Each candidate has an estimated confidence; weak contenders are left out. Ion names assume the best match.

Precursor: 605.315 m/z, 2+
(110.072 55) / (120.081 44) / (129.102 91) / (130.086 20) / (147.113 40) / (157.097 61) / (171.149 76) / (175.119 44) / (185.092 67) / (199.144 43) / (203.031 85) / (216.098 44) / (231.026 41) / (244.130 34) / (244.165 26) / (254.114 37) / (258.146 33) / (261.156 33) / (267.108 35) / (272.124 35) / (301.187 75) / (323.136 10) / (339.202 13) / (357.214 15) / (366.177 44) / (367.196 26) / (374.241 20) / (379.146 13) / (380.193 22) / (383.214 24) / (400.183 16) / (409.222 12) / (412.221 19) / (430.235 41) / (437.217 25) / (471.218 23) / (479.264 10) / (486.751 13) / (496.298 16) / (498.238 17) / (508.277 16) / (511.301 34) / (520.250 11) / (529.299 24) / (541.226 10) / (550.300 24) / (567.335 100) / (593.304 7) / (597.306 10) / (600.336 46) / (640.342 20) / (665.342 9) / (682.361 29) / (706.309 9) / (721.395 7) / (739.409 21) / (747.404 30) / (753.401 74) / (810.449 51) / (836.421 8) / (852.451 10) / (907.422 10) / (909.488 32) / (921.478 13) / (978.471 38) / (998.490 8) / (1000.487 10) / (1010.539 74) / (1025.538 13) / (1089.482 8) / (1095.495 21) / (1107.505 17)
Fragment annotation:
  110.07 Imm-H
  129.10 y1-H2O
  130.09 y1-NH3
  147.11 y1
  157.10 a2
  185.09 b2
  244.13 a3
  254.11 b3-H2O
  261.16 y2
  272.12 b3
  357.21 y3-NH3
  366.18 VEH internal
  374.24 y3
  380.19 EHI internal
  400.18 b4
  437.22 AVEH internal
  471.22 b5
  479.26 VEHI internal
  511.30 y4
  640.34 y5
  721.40 y6-H2O
  739.41 y6
  810.45 y7
  921.48 y8-NH3
  1025.54 y9
Proposed peptide: (+27.99)-GVSQAVEHINK
Chance of being right: 90%
PTMs: formylation on the N-terminus; Chemical formula: C51H84N16O18; Calculated monoisotopic mass: 1208.6150 Da; Intensity explained: 37%; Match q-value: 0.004; Measured neutral mass: 1208.615 Da; Order not shown by the fragments: G1-V2

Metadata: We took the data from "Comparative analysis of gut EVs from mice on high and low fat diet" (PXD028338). The sample is from Mus musculus. Recorded for this sample: material: small intestine-derived extracellular vesicles; treatment: high-fat diet; extract: ultracentrifugation and sucrose cushion EV pellet. Digestion: trypsin. MS used: Q Exactive HF.